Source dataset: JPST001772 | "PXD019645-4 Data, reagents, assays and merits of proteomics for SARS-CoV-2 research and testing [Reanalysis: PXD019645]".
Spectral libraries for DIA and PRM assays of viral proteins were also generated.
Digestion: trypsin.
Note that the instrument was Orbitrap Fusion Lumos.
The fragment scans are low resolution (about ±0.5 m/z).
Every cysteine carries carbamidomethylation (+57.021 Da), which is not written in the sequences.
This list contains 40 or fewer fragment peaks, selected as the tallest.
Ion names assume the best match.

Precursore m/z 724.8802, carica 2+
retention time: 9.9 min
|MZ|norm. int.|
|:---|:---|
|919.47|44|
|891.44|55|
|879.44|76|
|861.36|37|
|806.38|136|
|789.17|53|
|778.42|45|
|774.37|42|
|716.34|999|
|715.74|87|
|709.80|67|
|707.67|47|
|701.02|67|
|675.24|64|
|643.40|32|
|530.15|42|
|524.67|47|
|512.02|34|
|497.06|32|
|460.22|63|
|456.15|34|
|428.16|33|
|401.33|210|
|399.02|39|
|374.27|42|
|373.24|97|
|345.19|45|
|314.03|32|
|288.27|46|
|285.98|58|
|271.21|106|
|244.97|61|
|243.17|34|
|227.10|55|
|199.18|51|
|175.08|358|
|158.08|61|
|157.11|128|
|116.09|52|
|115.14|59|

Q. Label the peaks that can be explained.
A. y1 175.08, y2 288.27, y3 401.33, y5 643.40, b3 373.24, b6 675.24, b7 806.38, b8 919.47, y1-H2O 157.11, y2-NH3 271.21, b2-NH3 227.10, a3 345.19, a7 778.42, a8 891.44, precursor-H2O(2+) 716.34

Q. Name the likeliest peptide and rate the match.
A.
- RSEQSSMLELLR (99%)

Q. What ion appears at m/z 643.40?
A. For m/z 643.40, the assignment is y5: the last 5 residues (LELLR), charge 1+.